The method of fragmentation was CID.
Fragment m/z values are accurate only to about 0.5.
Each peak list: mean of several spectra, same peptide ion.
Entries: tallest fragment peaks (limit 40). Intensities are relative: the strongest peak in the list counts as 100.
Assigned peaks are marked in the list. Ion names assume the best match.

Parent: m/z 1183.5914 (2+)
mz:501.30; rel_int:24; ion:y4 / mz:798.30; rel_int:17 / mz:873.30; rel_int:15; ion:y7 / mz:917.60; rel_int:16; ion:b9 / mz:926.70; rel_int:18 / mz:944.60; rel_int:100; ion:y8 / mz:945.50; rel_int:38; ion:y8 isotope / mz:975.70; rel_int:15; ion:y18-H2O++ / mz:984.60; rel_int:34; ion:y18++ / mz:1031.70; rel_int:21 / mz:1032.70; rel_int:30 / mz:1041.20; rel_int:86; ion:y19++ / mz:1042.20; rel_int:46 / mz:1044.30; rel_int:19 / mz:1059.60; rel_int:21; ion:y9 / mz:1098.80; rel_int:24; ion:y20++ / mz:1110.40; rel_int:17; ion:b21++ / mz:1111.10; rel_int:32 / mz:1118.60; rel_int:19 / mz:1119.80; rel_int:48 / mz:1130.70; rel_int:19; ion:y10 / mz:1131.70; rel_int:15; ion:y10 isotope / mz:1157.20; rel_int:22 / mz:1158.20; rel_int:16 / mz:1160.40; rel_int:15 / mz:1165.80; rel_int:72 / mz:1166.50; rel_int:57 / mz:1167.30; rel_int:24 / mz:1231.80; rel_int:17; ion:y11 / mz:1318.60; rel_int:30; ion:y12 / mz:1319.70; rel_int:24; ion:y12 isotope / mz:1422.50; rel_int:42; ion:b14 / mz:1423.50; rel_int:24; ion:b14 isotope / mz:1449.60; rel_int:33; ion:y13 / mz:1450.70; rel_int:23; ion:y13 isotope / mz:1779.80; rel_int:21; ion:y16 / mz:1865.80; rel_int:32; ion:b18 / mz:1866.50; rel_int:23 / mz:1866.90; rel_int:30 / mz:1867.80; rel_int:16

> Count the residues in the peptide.
Peptide length = 22 residues.

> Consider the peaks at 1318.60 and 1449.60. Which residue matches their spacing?
The residue matching the gap of 131.00 is methionine (M), residue mass 131.04.

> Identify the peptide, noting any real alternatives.
IGDISTSNEMSTADAKEDLIKK
Assignment confidence: almost certain

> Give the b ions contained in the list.
b9, b14, b18 and b21.

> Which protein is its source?
Uncharacterized protein YahO (yahO, P75694), residues 40 to 61.

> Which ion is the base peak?
For m/z 944.60, the assignment is y8: the last 8 residues (AKEDLIKK), charge 1+.